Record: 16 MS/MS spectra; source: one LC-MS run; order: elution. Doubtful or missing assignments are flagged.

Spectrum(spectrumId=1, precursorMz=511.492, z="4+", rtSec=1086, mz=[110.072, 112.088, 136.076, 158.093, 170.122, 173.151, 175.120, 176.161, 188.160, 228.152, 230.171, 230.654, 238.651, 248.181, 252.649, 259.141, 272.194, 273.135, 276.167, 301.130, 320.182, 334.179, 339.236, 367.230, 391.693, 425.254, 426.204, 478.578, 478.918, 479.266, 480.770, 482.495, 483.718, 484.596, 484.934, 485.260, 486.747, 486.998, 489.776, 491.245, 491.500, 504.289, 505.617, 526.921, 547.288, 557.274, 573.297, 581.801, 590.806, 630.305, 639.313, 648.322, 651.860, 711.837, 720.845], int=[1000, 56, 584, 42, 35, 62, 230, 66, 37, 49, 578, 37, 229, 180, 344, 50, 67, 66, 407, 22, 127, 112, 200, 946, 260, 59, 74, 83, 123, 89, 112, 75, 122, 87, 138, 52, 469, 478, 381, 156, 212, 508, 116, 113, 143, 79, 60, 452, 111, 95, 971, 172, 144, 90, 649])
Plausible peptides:
- [TMT6plex]-HHYDS[Phospho]DEK[TMT6plex]SETR picked at isotope +1: probable
Peak identities:
  110.072 imm H
  112.088 imm R-NH3
  136.076 imm Y
  158.093 y(1)-NH3+
  175.120 y(1)+
  230.171 intact tag
  252.649 b(2)++
  259.141 y(2)-NH3+
  273.135 internal HY-CO
  276.167 y(2)+
  301.130 internal HY
  334.179 b(3)++
  339.236 a(1)+
  367.230 b(1)+
  391.693 b(4)++
  425.254 y(5)++
  426.204 b(5)-H3PO4++
  480.770 y(6)-H2O++
  483.718 b(6)-H3PO4++
  486.747 parent-H3PO4++++
  486.998 parent-H3PO4++++ iso1
  489.776 y(6)++
  504.289 b(2)+
  547.288 y(7)++
  581.801 y(8)-H3PO4++
  639.313 y(9)-H3PO4++
  720.845 y(10)-H3PO4++

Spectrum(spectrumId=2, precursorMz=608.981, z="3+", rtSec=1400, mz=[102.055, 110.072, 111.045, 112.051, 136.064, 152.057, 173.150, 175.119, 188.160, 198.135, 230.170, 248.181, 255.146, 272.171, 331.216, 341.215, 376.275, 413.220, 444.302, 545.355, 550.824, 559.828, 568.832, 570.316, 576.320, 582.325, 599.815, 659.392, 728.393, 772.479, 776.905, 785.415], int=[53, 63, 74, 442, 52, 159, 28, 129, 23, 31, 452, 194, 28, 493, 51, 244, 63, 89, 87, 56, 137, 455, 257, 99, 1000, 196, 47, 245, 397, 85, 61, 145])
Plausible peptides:
- [TMT6plex]-TITNLEGSPSRS[Phospho]PR picked at isotope +1: likely
- [TMT6plex]-TITNLEGS[Phospho]PSRSPR picked at isotope +1: unlikely
The site of the modification is ambiguous.
Peak identities (first sequence):
  102.055 imm E
  175.119 y(1)+
  230.170 intact tag
  255.146 y(2)-NH3+
  272.171 y(2)+
  331.216 b(1)+
  413.220 y(8)-H3PO4++
  444.302 b(2)+
  545.355 b(3)+
  659.392 b(4)+
  772.479 b(5)+

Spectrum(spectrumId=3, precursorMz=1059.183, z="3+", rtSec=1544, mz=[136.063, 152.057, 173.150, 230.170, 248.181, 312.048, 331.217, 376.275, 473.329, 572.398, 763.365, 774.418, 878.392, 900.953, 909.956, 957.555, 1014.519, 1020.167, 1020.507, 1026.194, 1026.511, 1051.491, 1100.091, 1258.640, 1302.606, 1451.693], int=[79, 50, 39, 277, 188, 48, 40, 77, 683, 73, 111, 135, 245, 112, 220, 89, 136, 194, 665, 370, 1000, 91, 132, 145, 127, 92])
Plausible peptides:
- [TMT6plex]-TSETDDGVVGK[TMT6plex]S[Phospho]SDGEDEQQVPK[TMT6plex] picked at isotope +1: possible
- [TMT6plex]-TSETDDGVVGK[TMT6plex]SS[Phospho]DGEDEQQVPK[TMT6plex] picked at isotope +1: possible
The site of the modification is ambiguous.
Peak identities (first sequence):
  230.170 intact tag
  331.217 b(1)+
  376.275 y(1)+
  473.329 y(2)+
  572.398 y(3)+
  763.365 b(5)+
  774.418 b(11)++
  878.392 b(6)+
  909.956 b(14)-H3PO4++
  957.555 y(6)+
  1026.194 parent-H3PO4+++
  1100.091 y(17)-H3PO4++
  1258.640 y(9)+
  1302.606 b(21)-H3PO4++

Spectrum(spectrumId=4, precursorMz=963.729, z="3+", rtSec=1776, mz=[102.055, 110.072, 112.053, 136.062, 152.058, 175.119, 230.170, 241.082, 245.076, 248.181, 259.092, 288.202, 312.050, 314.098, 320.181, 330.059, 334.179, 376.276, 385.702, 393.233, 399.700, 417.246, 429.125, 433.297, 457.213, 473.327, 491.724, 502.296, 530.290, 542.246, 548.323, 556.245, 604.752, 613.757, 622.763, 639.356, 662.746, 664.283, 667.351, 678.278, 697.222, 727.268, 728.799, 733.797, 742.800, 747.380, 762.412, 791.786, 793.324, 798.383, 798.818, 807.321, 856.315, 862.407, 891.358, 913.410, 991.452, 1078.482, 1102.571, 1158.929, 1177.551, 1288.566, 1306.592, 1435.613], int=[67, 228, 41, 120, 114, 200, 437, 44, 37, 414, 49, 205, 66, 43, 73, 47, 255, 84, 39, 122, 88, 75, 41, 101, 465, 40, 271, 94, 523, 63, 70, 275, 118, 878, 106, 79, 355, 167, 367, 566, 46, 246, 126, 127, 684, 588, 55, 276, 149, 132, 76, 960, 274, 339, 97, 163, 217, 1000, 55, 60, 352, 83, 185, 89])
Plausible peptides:
- [TMT6plex]-YHHMDS[Phospho]EDEEEVSEDGC[Carbamidomethyl]LEIR picked at isotope +1: confident
Peak identities:
  102.055 imm E
  110.072 imm H
  175.119 y(1)+
  230.170 intact tag
  241.082 internal EE-H2O
  245.076 internal ED
  259.092 internal EE
  288.202 y(2)+
  334.179 b(3)++
  393.233 b(1)+
  399.700 b(4)++
  417.246 y(3)+
  457.213 b(5)++
  491.724 b(6)-H3PO4++
  502.296 a(2)+
  530.290 b(2)+
  556.245 b(7)-H3PO4++
  613.757 b(8)-H3PO4++
  639.356 a(3)+
  662.746 b(8)++
  667.351 b(3)+
  678.278 b(9)-H3PO4++
  727.268 b(9)++
  742.800 b(10)-H3PO4++
  747.380 y(6)+
  791.786 b(10)++
  807.321 b(11)-H3PO4++
  856.315 b(11)++
  862.407 y(7)+
  913.410 b(5)+
  991.452 y(8)+
  1078.482 y(9)+
  1177.551 y(10)+
  1306.592 y(11)+

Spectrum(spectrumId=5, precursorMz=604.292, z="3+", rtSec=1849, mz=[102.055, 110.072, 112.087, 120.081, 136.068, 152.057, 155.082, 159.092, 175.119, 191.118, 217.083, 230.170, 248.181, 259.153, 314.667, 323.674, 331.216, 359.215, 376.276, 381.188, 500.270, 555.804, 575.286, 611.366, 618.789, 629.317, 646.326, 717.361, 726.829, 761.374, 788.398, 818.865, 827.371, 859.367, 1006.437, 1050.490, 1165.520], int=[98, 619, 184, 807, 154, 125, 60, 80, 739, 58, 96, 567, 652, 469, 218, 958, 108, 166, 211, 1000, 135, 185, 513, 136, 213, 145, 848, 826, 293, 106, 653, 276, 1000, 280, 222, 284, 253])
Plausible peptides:
- [TMT6plex]-ESEAAAFDDEWRR: confident
Peak identities:
  102.055 imm E
  112.087 imm R-NH3
  120.081 imm F
  159.092 imm W
  175.119 y(1)+
  217.083 internal SE
  230.170 intact tag
  259.153 y(3)++
  314.667 y(4)-H2O++
  323.674 y(4)++
  331.216 y(2)+
  359.215 b(1)+
  381.188 y(5)++
  500.270 y(3)-NH3+
  575.286 b(3)+
  618.789 y(10)++
  629.317 y(4)-NH3+
  646.326 b(4)+
  717.361 b(5)+
  726.829 y(12)++
  761.374 y(5)+
  788.398 b(6)+
  859.367 y(6)-NH3+
  1006.437 y(7)-NH3+
  1050.490 b(8)+
  1165.520 b(9)+

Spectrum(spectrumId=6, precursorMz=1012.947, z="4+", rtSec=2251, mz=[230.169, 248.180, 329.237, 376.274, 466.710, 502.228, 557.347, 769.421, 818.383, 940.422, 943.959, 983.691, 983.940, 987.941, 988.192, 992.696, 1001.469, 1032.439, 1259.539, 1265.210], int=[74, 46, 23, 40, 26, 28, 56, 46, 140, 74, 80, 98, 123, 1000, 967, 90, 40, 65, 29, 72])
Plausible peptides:
- [TMT6plex]-VLDEEGSEREFDEDS[Phospho]DEK[TMT6plex]EEEEDTYEK[TMT6plex] picked at isotope +1: likely
- [TMT6plex]-VLDEEGSEREFDEDSDEK[TMT6plex]EEEEDTY[Phospho]EK[TMT6plex] picked at isotope +1: unlikely
The site of the modification is ambiguous.
Peak identities (first sequence):
  230.169 intact tag
  329.237 b(1)+
  376.274 y(1)+
  557.347 b(3)+
  769.421 y(4)+
  818.383 b(12)++
  940.422 b(14)++
  943.959 y(11)++
  988.192 parent-H3PO4++++
  1001.469 y(12)++
  1032.439 b(16)-H3PO4++

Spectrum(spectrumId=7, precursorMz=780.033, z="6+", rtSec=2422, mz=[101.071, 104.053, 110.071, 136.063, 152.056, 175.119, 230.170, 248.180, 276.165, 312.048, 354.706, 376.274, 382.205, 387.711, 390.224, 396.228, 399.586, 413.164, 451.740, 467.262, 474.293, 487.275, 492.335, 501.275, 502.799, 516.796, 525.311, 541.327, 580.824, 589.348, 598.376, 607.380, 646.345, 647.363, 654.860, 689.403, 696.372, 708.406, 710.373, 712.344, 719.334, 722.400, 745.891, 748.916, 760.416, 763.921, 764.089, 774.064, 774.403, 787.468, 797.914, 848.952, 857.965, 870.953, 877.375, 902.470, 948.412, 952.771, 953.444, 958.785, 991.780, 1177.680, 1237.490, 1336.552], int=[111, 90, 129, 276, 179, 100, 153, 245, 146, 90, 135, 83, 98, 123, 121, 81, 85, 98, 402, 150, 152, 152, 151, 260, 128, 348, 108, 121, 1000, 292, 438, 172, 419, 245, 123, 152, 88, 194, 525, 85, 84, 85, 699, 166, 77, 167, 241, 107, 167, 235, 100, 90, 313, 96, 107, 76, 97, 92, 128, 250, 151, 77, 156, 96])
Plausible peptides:
- [TMT6plex]-MLPHAPGVQMQAIPEDAVHEDS[Phospho]GDEDGEDPDK[TMT6plex]RIS[Phospho]IR picked at isotope +2: probable
Peak identities:
  101.071 imm Q
  104.053 imm M
  110.071 imm H
  175.119 y(1)+
  230.170 intact tag
  354.706 b(4)++
  382.205 internal PGVQ
  390.224 b(5)++
  413.164 internal PEDA
  467.262 b(7)++
  474.293 b(2)+
  492.335 y(6)-H3PO4++
  516.796 b(8)++
  541.327 y(6)++
  580.824 b(9)++
  598.376 y(8)-H3PO4++
  646.345 b(10)++
  647.363 y(8)++
  696.372 y(9)-NH3++
  708.406 b(4)+
  710.373 b(11)++
  745.891 b(12)++
  748.916 y(11)-H3PO4++
  797.914 y(11)++
  870.953 y(13)-H3PO4++

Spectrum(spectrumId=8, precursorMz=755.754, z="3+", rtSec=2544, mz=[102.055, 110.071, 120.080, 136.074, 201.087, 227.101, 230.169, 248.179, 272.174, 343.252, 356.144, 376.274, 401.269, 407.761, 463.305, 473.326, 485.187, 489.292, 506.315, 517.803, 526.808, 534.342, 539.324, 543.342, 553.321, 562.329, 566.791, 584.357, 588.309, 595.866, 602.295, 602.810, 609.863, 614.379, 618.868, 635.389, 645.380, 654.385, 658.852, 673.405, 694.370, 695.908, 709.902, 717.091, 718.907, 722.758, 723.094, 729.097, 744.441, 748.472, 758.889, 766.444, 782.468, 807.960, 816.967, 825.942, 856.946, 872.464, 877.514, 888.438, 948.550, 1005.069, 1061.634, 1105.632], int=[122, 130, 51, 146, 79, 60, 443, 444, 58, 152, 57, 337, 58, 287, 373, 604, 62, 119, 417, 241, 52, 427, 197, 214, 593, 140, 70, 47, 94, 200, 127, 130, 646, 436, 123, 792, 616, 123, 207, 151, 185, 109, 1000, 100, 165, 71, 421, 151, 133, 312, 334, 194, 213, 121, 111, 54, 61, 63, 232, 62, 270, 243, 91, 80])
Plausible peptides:
- [TMT6plex]-K[TMT6plex]TGS[Phospho]YGALAEITASK[TMT6plex] picked at isotope +1: probable
- [TMT6plex]-K[TMT6plex]T[Phospho]GSYGALAEITASK[TMT6plex] picked at isotope +1: unlikely
The site of the modification is ambiguous.
Peak identities (first sequence):
  102.055 imm E
  136.074 imm Y
  201.087 internal AE
  230.169 intact tag
  376.274 y(1)+
  407.761 b(4)-H3PO4++
  463.305 y(2)+
  489.292 b(5)-H3PO4++
  517.803 b(6)-H3PO4++
  534.342 y(3)+
  553.321 b(7)-H3PO4++
  566.791 b(6)++
  609.863 b(8)-H3PO4++
  635.389 y(4)+
  645.380 b(9)-H3PO4++
  658.852 b(8)++
  694.370 b(9)++
  709.902 b(10)-H3PO4++
  722.758 parent-H3PO4+++
  723.094 parent-H3PO4+++ iso1
  748.472 y(5)+
  758.889 b(10)++
  766.444 b(11)-H3PO4++
  816.967 b(12)-H3PO4++
  856.946 b(12)-H2O++
  877.514 y(6)+
  948.550 y(7)+
  1061.634 y(8)+
  1105.632 b(7)-H3PO4+

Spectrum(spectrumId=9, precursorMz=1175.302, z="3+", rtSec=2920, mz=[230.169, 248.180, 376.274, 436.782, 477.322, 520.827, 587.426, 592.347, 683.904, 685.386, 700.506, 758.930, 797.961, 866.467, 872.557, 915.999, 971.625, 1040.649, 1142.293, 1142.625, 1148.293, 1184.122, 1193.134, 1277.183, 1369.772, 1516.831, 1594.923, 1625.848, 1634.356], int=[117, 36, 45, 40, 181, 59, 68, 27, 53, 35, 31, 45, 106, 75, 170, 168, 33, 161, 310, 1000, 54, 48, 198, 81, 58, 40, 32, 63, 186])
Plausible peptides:
- [TMT6plex]-K[TMT6plex]LGDVS[Phospho]PTQIDVSQFGSFK[TMT6plex]EDTK[TMT6plex] picked at isotope +1: confident
Peak identities:
  230.169 intact tag
  376.274 y(1)+
  436.782 b(4)++
  477.322 y(2)+
  520.827 b(6)-H3PO4++
  587.426 b(1)+
  592.347 y(3)+
  683.904 b(9)-H3PO4++
  685.386 y(8)++
  700.506 b(2)+
  797.961 b(11)-H3PO4++
  866.467 y(11)++
  872.557 b(4)+
  915.999 y(12)++
  971.625 b(5)+
  1040.649 b(6)-H3PO4+
  1184.122 y(17)-H2O++
  1193.134 y(17)++
  1277.183 y(19)-H3PO4++
  1369.772 y(8)+
  1516.831 y(9)+
  1594.923 b(11)-H3PO4+

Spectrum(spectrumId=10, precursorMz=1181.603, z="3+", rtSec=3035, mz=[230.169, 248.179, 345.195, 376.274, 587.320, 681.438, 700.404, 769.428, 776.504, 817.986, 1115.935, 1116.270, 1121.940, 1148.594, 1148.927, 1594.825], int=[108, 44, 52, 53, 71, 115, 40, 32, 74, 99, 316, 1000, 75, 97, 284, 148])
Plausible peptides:
- [TMT6plex]-DIEIS[Phospho]T[Phospho]EEEK[TMT6plex]DTGDLK[TMT6plex]DSSLLK[TMT6plex] picked at isotope +1: likely
- [TMT6plex]-DIEIS[Phospho]TEEEK[TMT6plex]DT[Phospho]GDLK[TMT6plex]DSSLLK[TMT6plex] picked at isotope +1: unlikely
The site of the modification is ambiguous.
Peak identities (first sequence):
  230.169 intact tag
  345.195 b(1)+
  376.274 y(1)+
  587.320 b(3)+
  681.438 y(8)++
  700.404 b(4)+
  769.428 b(5)-H3PO4+
  776.504 y(5)+
  817.986 y(11)++

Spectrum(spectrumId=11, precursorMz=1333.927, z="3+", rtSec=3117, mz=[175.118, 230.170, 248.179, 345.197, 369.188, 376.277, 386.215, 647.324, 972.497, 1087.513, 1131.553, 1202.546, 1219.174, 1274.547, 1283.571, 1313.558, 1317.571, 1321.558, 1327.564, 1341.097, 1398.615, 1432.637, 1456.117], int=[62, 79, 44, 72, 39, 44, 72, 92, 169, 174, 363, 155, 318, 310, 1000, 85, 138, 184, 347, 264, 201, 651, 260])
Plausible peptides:
- [TMT6plex]-DGEGRIDDDDDERENFEITDWDLQNEFNPNR picked at isotope +2: probable
Peak identities:
  175.118 y(1)+
  230.170 intact tag
  345.197 b(1)+
  369.188 y(3)-NH3+
  386.215 y(3)+
  647.324 y(5)+
  972.497 b(7)+
  1087.513 b(8)+
  1131.553 y(9)+
  1202.546 b(9)+
  1274.547 b(20)-H2O++
  1317.571 b(10)+
  1327.564 parent-NH3+++
  1341.097 y(21)++
  1398.615 y(22)++
  1456.117 y(23)++

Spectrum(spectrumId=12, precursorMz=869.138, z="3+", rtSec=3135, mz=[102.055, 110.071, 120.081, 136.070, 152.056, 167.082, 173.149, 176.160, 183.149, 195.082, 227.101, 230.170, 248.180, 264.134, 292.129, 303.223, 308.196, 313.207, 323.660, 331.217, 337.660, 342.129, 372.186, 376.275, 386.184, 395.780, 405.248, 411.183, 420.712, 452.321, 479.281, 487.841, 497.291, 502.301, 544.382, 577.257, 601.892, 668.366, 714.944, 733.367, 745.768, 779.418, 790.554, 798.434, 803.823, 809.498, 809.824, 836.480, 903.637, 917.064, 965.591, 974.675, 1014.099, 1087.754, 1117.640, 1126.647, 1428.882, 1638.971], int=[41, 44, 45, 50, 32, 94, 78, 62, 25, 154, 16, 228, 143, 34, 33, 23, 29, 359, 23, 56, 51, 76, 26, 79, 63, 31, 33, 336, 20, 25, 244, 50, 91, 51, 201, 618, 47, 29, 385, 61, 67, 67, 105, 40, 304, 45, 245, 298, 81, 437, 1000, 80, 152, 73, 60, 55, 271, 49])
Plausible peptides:
- [TMT6plex]-T[Phospho]PS[Phospho]PPPPIPEDIALGK[TMT6plex]K[TMT6plex] picked at isotope +1: confident
Peak identities:
  102.055 imm E
  227.101 internal PE
  230.170 intact tag
  308.196 internal PPI
  342.129 internal PED
  376.275 y(1)+
  395.780 y(3)++
  405.248 internal PPPI
  411.183 b(1)+
  452.321 y(4)++
  487.841 y(5)++
  502.301 internal PPPPI
  544.382 y(6)++
  577.257 b(3)-H3PO4+
  601.892 y(7)++
  714.944 y(9)++
  790.554 y(3)+
  903.637 y(4)+
  917.064 y(13)++
  965.591 y(14)++
  974.675 y(5)+
  1087.754 y(6)+
  1428.882 y(9)+

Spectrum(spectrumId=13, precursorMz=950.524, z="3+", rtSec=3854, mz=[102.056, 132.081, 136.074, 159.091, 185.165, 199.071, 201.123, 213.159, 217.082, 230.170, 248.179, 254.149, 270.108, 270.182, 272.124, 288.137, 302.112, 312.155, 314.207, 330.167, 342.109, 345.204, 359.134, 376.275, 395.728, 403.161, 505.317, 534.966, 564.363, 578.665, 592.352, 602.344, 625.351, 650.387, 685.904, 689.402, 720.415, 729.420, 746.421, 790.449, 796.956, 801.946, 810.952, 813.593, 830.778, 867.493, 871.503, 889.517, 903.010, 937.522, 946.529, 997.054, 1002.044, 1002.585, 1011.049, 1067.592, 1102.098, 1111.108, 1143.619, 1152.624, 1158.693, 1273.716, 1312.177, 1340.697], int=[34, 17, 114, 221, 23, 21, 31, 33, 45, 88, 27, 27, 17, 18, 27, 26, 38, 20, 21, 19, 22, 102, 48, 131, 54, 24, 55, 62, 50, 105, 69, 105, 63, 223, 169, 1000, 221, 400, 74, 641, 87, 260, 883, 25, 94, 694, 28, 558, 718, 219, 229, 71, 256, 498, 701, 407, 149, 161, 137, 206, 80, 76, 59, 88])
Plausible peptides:
- [TMT6plex]-DM[Oxidation]PK[TMT6plex]VQGLLENGDSVTSPEK[TMT6plex] picked at isotope +2: unlikely
- [TMT6plex]-DM[Oxidation]PK[TMT6plex]VQGLLEN[Deamidated]GDSVTSPEK[TMT6plex] picked at isotope +1: unlikely
The extra dalton could be deamidation or an isotope peak.
Peak identities (first sequence):
  102.056 imm E
  230.170 intact tag
  345.204 y(4)++
  376.275 y(1)+
  395.728 y(5)++
  505.317 y(2)+
  689.402 y(4)+
  720.415 b(9)-NH3++
  790.449 y(5)+
  871.503 y(6)-H2O+
  889.517 y(6)+

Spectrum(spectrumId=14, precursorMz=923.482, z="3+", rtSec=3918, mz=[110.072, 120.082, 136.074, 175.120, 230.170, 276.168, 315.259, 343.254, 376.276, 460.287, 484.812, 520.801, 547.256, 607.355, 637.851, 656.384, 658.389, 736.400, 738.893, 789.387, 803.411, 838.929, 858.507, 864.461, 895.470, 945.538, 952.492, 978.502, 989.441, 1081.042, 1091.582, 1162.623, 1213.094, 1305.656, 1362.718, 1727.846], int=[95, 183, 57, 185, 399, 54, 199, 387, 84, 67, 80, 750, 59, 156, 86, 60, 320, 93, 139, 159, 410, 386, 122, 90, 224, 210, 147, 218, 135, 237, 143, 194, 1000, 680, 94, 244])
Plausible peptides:
- [TMT6plex]-LPSERLDFSMAEALNQEFLATR picked at isotope +1: confident
Peak identities:
  120.082 imm F
  175.120 y(1)+
  230.170 intact tag
  276.168 y(2)+
  315.259 a(1)+
  343.254 b(1)+
  460.287 y(4)+
  520.801 b(7)++
  607.355 y(5)+
  637.851 b(9)++
  656.384 b(4)+
  736.400 y(6)+
  738.893 b(11)++
  803.411 b(12)++
  838.929 b(13)++
  864.461 y(7)+
  895.470 b(14)++
  952.492 b(15)++
  978.502 y(8)+
  1081.042 b(17)++
  1091.582 y(9)+
  1162.623 y(10)+
  1213.094 y(21)++
  1362.718 y(12)+
  1727.846 y(15)+

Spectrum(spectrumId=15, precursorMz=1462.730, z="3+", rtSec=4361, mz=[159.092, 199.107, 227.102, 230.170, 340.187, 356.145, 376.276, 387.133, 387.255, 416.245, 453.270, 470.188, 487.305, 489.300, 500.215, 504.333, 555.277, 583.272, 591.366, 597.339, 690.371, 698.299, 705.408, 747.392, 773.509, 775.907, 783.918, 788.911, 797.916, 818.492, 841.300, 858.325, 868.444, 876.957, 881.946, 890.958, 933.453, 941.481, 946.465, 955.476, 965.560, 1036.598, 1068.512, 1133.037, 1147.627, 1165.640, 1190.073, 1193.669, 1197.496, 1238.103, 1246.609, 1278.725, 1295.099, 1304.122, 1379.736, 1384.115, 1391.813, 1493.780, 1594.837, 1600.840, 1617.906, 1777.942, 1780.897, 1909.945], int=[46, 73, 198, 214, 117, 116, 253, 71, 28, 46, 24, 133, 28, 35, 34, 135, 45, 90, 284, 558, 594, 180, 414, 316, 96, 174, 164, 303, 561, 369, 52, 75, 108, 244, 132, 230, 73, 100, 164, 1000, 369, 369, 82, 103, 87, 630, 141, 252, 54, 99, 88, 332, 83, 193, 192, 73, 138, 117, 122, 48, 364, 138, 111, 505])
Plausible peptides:
- [TMT6plex]-WK[TMT6plex]GFTDADNTWEPEENLDC[Carbamidomethyl]PELIEAFLNSQK[TMT6plex] picked at isotope +2: confident
Peak identities:
  159.092 imm W
  199.107 internal EP-CO
  227.102 internal EP
  230.170 intact tag
  340.187 internal PEL
  356.145 internal EPE
  376.276 y(1)+
  387.133 internal C[Carbamidomethyl]PE
  387.255 b(2)++
  416.245 b(1)+
  453.270 internal PELI
  470.188 internal PEEN
  487.305 y(2)-NH3+
  489.300 b(4)++
  500.215 internal C[Carbamidomethyl]PEL
  504.333 y(2)+
  583.272 internal PEENL
  591.366 y(3)+
  597.339 b(6)++
  690.371 b(8)++
  698.299 internal PEENLD
  705.408 y(4)+
  747.392 b(9)++
  773.509 b(2)+
  788.911 b(10)-H2O++
  797.916 b(10)++
  818.492 y(5)+
  881.946 b(11)-H2O++
  890.958 b(11)++
  946.465 b(12)-H2O++
  955.476 b(12)++
  965.560 y(6)+
  1036.598 y(7)+
  1133.037 b(15)++
  1147.627 y(8)-H2O+
  1165.640 y(8)+
  1190.073 b(16)++
  1193.669 b(6)+
  1246.609 b(17)++
  1278.725 y(9)+
  1304.122 b(18)++
  1379.736 b(8)+
  1391.813 y(10)+
  1493.780 b(9)+
  1594.837 b(10)+
  1617.906 y(12)+
  1777.942 y(13)+
  1780.897 b(11)+
  1909.945 b(12)+

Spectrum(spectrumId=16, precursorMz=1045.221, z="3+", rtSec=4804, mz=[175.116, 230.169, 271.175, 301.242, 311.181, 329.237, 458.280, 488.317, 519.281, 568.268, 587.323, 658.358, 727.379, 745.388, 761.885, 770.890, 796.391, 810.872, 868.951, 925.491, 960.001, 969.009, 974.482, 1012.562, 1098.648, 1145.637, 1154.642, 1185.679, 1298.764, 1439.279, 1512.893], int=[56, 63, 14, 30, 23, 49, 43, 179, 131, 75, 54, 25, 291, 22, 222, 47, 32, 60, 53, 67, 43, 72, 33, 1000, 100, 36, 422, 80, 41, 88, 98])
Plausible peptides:
- [TMT6plex]-VEEAS[Phospho]PGRPSSVDTLLSPTALIDSILR picked at isotope +1: probable
Peak identities:
  175.116 y(1)+
  230.169 intact tag
  271.175 y(2)-NH3+
  301.242 a(1)+
  311.181 internal PGR
  329.237 b(1)+
  458.280 b(2)+
  488.317 y(4)+
  519.281 b(8)-H3PO4++
  568.268 b(8)++
  587.323 b(3)+
  658.358 b(4)+
  727.379 b(5)-H3PO4+
  761.885 b(13)-H3PO4++
  810.872 b(13)++
  868.951 b(15)-H3PO4++
  925.491 b(16)-H3PO4++
  969.009 b(17)-H3PO4++
  974.482 b(16)++
  1098.648 y(10)+
  1145.637 y(22)-H2O++
  1154.642 y(22)++
  1185.679 y(11)+
  1298.764 y(12)+
  1512.893 y(14)+

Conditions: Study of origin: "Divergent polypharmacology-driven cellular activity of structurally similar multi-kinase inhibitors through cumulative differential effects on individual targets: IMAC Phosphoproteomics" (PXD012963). The sample analysed here came from Homo sapiens. Sample details: strain: NCI-H1155; material: cells; health: lung cancer cell line; dose: 1 µM; time: 3 h; extract: IMAC phosphopeptide enrichment; tmt channels: DMSO vehicle, foretinib, cabozantinib (duplicates each). Protease: trypsin. Measurements were performed with Q Exactive as the instrument.